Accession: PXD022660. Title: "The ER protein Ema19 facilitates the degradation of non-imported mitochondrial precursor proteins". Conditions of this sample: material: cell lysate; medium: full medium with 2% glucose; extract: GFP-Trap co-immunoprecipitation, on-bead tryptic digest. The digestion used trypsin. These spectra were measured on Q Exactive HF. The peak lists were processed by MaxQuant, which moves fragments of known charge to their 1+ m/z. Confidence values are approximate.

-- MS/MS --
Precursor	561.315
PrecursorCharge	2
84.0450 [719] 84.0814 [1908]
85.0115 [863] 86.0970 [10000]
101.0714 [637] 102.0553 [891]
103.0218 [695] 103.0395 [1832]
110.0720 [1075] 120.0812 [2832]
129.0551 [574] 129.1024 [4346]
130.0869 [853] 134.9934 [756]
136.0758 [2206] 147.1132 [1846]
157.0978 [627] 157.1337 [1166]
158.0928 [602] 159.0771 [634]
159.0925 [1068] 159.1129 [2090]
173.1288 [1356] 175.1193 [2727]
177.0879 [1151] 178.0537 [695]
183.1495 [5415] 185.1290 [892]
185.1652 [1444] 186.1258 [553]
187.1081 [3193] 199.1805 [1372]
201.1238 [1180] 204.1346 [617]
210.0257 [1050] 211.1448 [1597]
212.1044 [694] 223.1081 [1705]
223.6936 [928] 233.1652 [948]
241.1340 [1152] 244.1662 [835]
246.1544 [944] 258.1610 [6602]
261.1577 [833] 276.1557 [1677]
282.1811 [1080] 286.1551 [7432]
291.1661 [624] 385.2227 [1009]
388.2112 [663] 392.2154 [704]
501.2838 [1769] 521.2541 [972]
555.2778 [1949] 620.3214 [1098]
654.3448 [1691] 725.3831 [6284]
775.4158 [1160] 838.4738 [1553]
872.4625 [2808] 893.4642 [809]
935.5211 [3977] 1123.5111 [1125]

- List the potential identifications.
    VSPIAVYTSGK (confident)

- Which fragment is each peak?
  m/z 147.1132: y1 +K
m/z 204.1346: y2 +G
m/z 291.1661: y3 +S
m/z 392.2154: y4 +T
m/z 555.2778: y5 +Y
m/z 654.3448: y6 +V
m/z 725.3831: y7 +A
m/z 838.4738: y8 +I
m/z 935.5211: y9 +P
m/z 187.1081: b2 +VS
m/z 129.1024: y1-H2O
m/z 130.0869: y1-NH3
m/z 186.1258: y2-H2O
m/z 159.1129: a2
m/z 282.1811: int PIA
m/z 84.0814: imm. K-NH3
m/z 86.0970: imm. L/I
m/z 136.0758: imm. Y

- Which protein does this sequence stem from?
  Minichromosome maintenance protein 5 (MCM5, P29496, Saccharomyces cerevisiae), residues 432 to 442.

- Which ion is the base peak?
  The identity of the m/z 86.0970 peak is imm. L/I: the immonium ion of leucine or isoleucine.